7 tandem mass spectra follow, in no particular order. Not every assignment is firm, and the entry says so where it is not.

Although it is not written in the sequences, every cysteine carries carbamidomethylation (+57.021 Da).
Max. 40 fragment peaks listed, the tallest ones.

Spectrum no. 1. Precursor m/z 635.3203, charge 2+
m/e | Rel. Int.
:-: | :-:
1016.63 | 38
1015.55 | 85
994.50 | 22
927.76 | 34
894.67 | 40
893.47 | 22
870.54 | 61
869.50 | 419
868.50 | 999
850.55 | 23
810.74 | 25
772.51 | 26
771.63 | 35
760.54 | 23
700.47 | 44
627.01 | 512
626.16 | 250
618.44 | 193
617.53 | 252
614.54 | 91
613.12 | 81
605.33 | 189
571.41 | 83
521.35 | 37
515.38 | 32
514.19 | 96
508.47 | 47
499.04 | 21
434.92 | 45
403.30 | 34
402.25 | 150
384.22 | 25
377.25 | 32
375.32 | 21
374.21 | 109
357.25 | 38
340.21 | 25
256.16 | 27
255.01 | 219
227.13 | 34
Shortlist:
1) [Delta:H(2)C(2)]-NNFPASVHTTR (0.80)
2) something else (0.20)
Peak identities: 377.25: y3+, 514.19: y4+, 613.12: y5+, 700.47: y6+, 771.63: y7+, 868.50: y8+, 434.92: y8++, 1015.55: y9+, 508.47: y9++, 255.01: b2+, 402.25: b3+, 893.47: b8+, 994.50: b9+, 850.55: y8-H2O+, 384.22: b3-H2O+, 227.13: a2+, 374.21: a3+, 626.16: parent-H2O++, 403.30: b3+ isotope, 515.38: y4+ isotope, 869.50: y8+ isotope, 1016.63: y9+ isotope

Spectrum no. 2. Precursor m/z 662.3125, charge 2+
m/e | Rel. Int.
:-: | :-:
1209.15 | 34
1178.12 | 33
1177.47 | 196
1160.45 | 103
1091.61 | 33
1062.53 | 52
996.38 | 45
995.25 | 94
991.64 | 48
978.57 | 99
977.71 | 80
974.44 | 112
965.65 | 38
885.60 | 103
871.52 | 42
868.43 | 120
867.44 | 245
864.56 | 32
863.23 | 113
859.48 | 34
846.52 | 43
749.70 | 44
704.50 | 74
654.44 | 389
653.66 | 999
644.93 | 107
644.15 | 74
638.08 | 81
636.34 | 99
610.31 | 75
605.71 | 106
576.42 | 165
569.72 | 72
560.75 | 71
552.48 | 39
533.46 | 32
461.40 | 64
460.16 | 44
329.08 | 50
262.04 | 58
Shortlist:
1) NAE[Methyl]QYKDQADK (0.90)
Peak identities: 262.04: y2+, 461.40: y4+, 576.42: y5+, 704.50: y6+, 867.44: y7+, 995.25: y8+, 569.72: y9++, 605.71: y10++, 329.08: b3+, 863.23: b7+, 991.64: b8+, 1062.53: b9+, 1177.47: b10+, 978.57: y8-NH3+, 846.52: b7-NH3+, 974.44: b8-NH3+, 1160.45: b10-NH3+, 653.66: parent-H2O++, 868.43: y7+ isotope, 996.38: y8+ isotope

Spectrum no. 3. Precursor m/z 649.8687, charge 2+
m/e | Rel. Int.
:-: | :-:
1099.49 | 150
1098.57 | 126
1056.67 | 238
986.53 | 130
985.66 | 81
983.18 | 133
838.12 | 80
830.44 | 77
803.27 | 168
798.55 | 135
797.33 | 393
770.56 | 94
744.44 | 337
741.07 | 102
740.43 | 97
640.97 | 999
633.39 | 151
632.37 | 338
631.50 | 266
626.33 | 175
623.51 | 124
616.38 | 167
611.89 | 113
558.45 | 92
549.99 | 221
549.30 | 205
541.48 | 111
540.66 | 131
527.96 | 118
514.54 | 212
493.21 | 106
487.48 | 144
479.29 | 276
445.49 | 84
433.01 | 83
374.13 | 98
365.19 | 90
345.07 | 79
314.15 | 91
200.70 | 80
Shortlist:
1) VE[Methyl]AQLQELQVK (0.90)
Peak identities: 374.13: y3+, 487.48: y4+, 616.38: y5+, 744.44: y6+, 985.66: y8+, 1056.67: y9+, 314.15: b3+, 640.97: parent-H2O++

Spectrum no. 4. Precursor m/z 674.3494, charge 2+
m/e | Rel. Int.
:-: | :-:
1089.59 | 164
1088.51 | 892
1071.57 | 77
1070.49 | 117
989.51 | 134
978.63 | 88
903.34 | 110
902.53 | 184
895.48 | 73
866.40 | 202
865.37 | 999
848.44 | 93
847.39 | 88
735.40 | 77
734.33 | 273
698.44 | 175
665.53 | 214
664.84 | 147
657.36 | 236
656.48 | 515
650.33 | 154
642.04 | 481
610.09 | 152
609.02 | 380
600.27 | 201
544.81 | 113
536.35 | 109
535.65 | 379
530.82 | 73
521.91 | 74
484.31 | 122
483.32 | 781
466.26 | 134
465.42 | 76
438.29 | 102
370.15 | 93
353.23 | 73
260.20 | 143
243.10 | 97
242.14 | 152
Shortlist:
1) QIGAISQGM[Oxidation]SVQL (0.99)
Peak identities: 260.20: y2+, 650.33: y6+, 865.37: y8+, 978.63: y9+, 242.14: b2+, 370.15: b4+, 483.32: b5+, 698.44: b7+, 902.53: b9+, 989.51: b10+, 1088.51: b11+, 847.39: y8-H2O+, 848.44: y8-NH3+, 353.23: b4-NH3+, 465.42: b5-H2O+, 466.26: b5-NH3+, 1070.49: b11-H2O+, 665.53: parent-H2O++, 484.31: b5+ isotope, 866.40: y8+ isotope, 903.34: b9+ isotope

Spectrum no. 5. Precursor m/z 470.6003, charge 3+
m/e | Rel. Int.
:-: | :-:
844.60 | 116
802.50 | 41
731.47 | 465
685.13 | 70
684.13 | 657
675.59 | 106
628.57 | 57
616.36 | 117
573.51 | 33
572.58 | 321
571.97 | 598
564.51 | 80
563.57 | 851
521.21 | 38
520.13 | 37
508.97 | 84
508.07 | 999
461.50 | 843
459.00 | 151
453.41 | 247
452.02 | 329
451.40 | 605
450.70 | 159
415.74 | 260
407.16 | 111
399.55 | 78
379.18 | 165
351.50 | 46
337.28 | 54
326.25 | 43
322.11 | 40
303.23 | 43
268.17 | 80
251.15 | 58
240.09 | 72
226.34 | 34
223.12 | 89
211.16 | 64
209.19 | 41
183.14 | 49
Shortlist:
1) [Delta:H(2)C(2)]-QLQLAQEAAQKR (0.65)
2) something else (0.35)
Peak identities: 303.23: y2+, 415.74: y7++, 451.40: y8++, 508.07: y9++, 571.97: y10++, 628.57: y11++, 268.17: b2+, 251.15: b2-NH3+, 379.18: b3-NH3+, 240.09: a2+

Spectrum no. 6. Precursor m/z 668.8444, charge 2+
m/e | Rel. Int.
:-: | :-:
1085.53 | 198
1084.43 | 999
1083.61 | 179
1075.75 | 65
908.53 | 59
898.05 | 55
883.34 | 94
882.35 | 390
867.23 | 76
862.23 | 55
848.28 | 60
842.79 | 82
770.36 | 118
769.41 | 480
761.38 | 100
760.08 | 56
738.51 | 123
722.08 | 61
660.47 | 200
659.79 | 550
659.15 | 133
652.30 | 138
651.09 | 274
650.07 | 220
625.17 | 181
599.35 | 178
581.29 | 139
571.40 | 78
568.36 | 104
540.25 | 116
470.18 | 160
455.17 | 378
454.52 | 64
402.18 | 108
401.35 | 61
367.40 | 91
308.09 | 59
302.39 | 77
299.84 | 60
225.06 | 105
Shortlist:
1) [Delta:H(2)C(2)]-ILSDIGLEYCK (0.90)
Peak identities: 470.18: y3+, 769.41: y6+, 882.35: y7+, 1084.43: y9+, 455.17: b4+, 568.36: b5+, 625.17: b6+, 738.51: b7+, 867.23: b8+, 581.29: y4-H2O+, 225.06: a2+, 540.25: a5+, 599.35: y4+ or y10++, 659.79: parent-H2O++, 770.36: y6+ isotope, 883.34: y7+ isotope, 1085.53: y9+ isotope

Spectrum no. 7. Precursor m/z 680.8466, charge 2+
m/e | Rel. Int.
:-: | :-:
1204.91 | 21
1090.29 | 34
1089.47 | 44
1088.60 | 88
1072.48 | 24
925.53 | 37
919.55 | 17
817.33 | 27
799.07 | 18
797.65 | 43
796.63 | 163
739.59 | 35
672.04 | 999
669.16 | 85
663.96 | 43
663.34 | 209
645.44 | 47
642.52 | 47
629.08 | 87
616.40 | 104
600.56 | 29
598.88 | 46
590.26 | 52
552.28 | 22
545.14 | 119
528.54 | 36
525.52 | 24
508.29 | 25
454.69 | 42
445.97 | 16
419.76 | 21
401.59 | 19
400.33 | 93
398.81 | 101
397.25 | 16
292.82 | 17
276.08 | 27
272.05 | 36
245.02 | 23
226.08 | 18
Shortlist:
1) EE[Methyl]YEGPNKKPR (0.85)
2) E[Methyl]EYEGPNKKPR (0.05)
Peak identities (best match): 272.05: y2+, 400.33: y3+, 528.54: y4+, 642.52: y5+, 739.59: y6+, 796.63: y7+, 398.81: y7++, 925.53: y8+, 1088.60: y9+, 545.14: y9++, 616.40: y10++, 1072.48: b9-NH3+, 245.02: a2+, 672.04: parent-H2O++, 797.65: y7+ isotope

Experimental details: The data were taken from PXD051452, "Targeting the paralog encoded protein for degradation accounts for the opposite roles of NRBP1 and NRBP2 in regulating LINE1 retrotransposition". Material from Homo sapiens was analysed. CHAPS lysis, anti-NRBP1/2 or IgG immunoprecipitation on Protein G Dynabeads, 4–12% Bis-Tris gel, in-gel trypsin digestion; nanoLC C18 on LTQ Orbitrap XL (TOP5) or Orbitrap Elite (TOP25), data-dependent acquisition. The enzyme used for digestion was trypsin. Expect fragment mass errors of up to 0.5 m/z.